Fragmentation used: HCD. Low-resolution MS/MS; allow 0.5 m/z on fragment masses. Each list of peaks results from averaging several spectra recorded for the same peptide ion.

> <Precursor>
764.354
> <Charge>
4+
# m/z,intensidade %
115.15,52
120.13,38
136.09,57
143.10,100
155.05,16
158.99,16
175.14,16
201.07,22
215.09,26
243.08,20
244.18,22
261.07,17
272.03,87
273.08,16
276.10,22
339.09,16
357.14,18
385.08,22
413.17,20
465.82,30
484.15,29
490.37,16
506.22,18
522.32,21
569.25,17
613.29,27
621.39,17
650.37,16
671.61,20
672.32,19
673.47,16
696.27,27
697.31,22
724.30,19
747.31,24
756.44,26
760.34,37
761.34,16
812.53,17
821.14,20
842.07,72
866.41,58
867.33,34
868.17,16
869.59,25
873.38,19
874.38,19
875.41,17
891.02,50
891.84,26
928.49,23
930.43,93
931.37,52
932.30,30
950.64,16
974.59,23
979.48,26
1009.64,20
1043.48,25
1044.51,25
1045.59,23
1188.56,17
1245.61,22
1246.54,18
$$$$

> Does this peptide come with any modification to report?
Yes, as follows: oxidation on M8 and oxidation on M24.

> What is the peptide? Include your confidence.
AAELFSEM(+15.99)AATGHTADASAYLGLM(+15.99)EAHTR
Match probability: 99%
Close rivals: none

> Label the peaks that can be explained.
115.15 a2, 120.13 Imm-F, 136.09 Imm-Y, 143.10 b2, 175.14 y1, 244.18 a3, 272.03 b3, 276.10 y2, 385.08 b4, 413.17 y3, 465.82 y8(2+), 484.15 y4, 522.32 y9(2+), 613.29 y5, 760.34 y6, 761.34 y6+i, 842.07 y24(3+), 873.38 y7, 891.02 y25(3+), 928.49 y26(3+), 930.43 y8, 931.37 y8+i, 1009.64 y19(2+), 1043.48 y9, 1188.56 y10-H2O

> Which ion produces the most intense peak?
Identity of m/z 143.10: b2 - the first 2 residues (AA), charge 1+.

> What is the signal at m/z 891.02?
Ion: y25(3+). m/z: 891.02. Corresponds to the last 25 residues (FSEMAATGHTADASAYLGLMEAHTR), charge 3+.